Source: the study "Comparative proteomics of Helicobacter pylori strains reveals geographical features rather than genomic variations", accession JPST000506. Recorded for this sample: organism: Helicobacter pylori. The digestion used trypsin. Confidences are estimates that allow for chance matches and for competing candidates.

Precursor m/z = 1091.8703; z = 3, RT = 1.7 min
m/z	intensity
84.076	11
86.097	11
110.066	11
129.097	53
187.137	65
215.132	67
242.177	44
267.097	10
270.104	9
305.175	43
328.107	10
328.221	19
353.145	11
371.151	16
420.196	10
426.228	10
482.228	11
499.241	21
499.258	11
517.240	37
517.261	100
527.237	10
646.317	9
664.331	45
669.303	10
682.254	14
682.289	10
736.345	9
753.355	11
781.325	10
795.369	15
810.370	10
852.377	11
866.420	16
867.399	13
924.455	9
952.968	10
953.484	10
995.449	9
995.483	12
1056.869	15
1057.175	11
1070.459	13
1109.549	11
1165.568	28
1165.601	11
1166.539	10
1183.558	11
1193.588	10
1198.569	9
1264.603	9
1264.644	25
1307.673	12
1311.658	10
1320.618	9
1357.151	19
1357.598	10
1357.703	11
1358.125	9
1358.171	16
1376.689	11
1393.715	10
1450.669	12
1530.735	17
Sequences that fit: not identified